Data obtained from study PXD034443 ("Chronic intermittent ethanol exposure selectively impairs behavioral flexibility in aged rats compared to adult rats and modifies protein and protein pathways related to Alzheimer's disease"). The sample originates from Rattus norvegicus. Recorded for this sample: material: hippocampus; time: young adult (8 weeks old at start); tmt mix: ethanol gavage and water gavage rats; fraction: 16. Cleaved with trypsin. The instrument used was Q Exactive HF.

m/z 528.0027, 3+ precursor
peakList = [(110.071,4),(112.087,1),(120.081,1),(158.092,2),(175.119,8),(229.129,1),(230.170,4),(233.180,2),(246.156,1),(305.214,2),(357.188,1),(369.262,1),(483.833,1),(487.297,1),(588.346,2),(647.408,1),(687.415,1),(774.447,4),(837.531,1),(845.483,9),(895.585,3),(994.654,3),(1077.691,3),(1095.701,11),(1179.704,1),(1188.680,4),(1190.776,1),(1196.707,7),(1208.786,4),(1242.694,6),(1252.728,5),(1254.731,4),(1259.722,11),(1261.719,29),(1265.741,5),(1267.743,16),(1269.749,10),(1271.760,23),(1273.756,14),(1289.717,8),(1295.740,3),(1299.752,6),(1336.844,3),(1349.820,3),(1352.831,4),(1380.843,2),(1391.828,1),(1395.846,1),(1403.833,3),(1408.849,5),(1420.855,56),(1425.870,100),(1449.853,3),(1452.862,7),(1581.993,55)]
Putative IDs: {"(tmtpro)-K(tmtpro)ASVTIQAR": "strong, 90%"}
Modified residues: a TMTpro tag on the N-terminus and a TMTpro tag on K1 | Theoretical neutral mass: 1580.9859 Da | Backbone bonds with an ion: 8 of 8 | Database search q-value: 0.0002 | Protein match: Coiled-coil domain containing 6 (Ccdc6, D4AEK9) | Precursor neutral mass: 1580.986 Da | Order not fixed by the main ion series: none
Peak labels: imm R-NH3 112.087; y1-NH3 158.092; y1 175.119; y2-NH3 229.129; y2 246.156; cleaved tag 305.214; y3-NH3 357.188; b1++ 369.262; y4 487.297; y5 588.346; y6 687.415; y7 774.447; y8 845.483; b3 895.585; b4 994.654; b5-H2O 1077.691; b5 1095.701; b6-H2O 1190.776; b6 1208.786; b7 1336.844; p 1581.993